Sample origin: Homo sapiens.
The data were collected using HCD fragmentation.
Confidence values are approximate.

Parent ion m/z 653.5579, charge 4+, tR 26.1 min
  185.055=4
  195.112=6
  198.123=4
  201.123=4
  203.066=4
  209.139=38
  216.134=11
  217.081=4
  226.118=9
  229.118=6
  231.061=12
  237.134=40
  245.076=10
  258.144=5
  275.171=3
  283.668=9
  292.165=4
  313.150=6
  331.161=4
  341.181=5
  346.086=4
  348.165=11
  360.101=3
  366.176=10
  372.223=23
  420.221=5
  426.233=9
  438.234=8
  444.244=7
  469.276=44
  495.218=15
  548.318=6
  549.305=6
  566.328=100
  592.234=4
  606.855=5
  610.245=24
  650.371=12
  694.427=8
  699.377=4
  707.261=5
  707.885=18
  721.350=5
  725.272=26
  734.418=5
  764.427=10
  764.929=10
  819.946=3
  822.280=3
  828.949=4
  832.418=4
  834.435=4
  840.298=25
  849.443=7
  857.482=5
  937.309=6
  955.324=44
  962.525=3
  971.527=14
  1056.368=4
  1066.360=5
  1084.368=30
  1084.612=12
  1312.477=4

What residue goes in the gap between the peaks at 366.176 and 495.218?
The gap is 129.042, which matches glutamate (E), residue mass 129.043.

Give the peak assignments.
275.171 -> y2 | 372.223 -> y3 | 469.276 -> y4 | 566.328 -> y5 | 283.668 -> y5++ | 694.427 -> y6 | 857.482 -> y7 | 971.527 -> y8 | 1084.612 -> y9 | 606.855 -> y10++ | 650.371 -> y11++ | 707.885 -> y12++ | 764.427 -> y13++ | 828.949 -> y14++ | 237.134 -> b2 | 366.176 -> b3 | 495.218 -> b4 | 610.245 -> b5 | 725.272 -> b6 | 840.298 -> b7 | 955.324 -> b8 | 1084.368 -> b9 | 1312.477 -> b11 | 258.144 -> y2-NH3 | 549.305 -> y5-NH3 | 699.377 -> y12-NH3++ | 819.946 -> y14-H2O++ | 348.165 -> b3-H2O | 592.234 -> b5-H2O | 707.261 -> b6-H2O | 822.280 -> b7-H2O | 937.309 -> b8-H2O | 1066.360 -> b9-H2O | 209.139 -> a2 | 1056.368 -> a9 | 185.055 -> int(DS-H2O) | 195.112 -> int(PP) | 198.123 -> int(PQ-CO) | 201.123 -> int(VE-CO) | 203.066 -> int(DS) | 216.134 -> int(SK) | 217.081 -> int(ED-CO) | 226.118 -> int(PQ) | 229.118 -> int(VE) | 231.061 -> int(DD) | 245.076 -> int(ED) | 292.165 -> int(YK) | 313.150 -> int(DSK-H2O) | 331.161 -> int(DSK) | 346.086 -> int(DDD) | 360.101 -> int(EDD) | 420.221 -> int(PPPQ) | 444.244 -> int(LDSK) | 764.929 -> y13++ isotope

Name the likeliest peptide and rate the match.
HVEEDDDDELDSKLNYKPPPQK, confident, 99%

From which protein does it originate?
Rho GDP-dissociation inhibitor 2 (ARHGDIB, P52566), residues 9 to 30.